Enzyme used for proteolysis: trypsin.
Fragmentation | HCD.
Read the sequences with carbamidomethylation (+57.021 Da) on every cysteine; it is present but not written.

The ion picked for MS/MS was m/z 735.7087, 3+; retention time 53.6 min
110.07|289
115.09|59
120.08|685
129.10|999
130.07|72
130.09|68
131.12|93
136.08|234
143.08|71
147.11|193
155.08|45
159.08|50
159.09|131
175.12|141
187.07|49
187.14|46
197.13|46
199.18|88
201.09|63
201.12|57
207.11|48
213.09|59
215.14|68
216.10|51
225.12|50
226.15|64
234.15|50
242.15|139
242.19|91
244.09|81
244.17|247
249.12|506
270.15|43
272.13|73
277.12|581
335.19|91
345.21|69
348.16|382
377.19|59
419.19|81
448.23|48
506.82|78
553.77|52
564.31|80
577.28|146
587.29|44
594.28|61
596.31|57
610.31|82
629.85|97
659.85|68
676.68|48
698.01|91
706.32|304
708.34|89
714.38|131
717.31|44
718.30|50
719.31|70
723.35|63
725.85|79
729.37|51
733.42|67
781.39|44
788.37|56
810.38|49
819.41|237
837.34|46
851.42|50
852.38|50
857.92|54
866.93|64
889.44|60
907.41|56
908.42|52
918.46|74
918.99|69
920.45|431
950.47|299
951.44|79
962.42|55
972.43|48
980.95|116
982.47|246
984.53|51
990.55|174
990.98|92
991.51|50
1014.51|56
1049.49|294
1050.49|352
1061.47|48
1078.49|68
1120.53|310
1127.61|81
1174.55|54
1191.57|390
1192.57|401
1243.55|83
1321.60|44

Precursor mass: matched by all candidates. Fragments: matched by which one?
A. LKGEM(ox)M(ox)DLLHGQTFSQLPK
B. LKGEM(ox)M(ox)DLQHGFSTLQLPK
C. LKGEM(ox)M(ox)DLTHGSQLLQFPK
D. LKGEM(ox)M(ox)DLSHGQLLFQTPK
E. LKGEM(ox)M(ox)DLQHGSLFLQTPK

E

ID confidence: 99%
Fragment matches:
110.07 → imm. H
120.08 → imm. F
129.10 → y1-H2O
130.09 → y1-NH3
147.11 → y1
226.15 → y2-H2O
242.19 → b2
244.17 → y2
345.21 → y3
564.31 → y10++
698.01 → y18+++
714.38 → precursor-CH4SO+++
733.42 → y6
810.38 → b14++
837.34 → b7
857.92 → b15-H2O++
866.93 → b15++
889.44 → y15++
950.47 → y17-CH4SO++
982.47 → y17++
990.55 → y9
1050.49 → a9
1061.47 → b9-NH3
1078.49 → b9
1127.61 → y10